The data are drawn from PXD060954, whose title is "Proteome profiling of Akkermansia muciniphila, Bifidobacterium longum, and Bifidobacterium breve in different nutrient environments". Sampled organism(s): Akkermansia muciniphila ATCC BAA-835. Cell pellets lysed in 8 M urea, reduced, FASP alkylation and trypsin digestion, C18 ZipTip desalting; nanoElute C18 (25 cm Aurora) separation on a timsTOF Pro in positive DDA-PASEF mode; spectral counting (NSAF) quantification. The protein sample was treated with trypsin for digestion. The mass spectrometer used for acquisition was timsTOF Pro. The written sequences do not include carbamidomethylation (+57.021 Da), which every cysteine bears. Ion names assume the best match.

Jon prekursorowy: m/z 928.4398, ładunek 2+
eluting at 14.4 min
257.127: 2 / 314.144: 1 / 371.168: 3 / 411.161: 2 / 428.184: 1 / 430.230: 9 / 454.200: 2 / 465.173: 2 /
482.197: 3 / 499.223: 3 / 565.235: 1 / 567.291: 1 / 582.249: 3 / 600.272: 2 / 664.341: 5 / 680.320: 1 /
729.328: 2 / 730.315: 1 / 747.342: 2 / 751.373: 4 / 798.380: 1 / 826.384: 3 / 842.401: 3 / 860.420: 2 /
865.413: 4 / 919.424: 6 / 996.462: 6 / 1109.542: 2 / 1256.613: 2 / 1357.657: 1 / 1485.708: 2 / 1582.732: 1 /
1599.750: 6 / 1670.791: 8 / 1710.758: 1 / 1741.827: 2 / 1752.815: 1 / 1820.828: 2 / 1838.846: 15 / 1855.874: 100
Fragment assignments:
1855.874: precursor
430.230: y4
1670.791: y16
919.424: precursor-H2O^2+
1599.750: y15
996.462: y9
664.341: y6
751.373: y7
865.413: y8
371.168: b4
499.223: b6
842.401: b9-H2O
482.197: b6-NH3
1485.708: y14
600.272: b7
1741.827: y17
411.161: b5-NH3
747.342: b8
1256.613: y11
1109.542: y10
257.127: b3
860.420: b9
729.328: b8-H2O
730.315: b8-NH3
567.291: y5
428.184: b5
1357.657: y12
1582.732: y15-NH3
314.144: internal-AANG
Interpretation: NAANGATFLMNSPHPADK [99%]
Chemical formula: C79H122N24O26S; Calculated monoisotopic mass: 1854.8683 Da; Mass error: -1.7 ppm; Bonds covered: 14 of 17; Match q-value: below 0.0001; Protein match: Pyruvate flavodoxin/ferredoxin oxidoreductase domain protein (Amuc_0799, B2UQ98); Residues: 516-533; Order taken from the database: P15-K18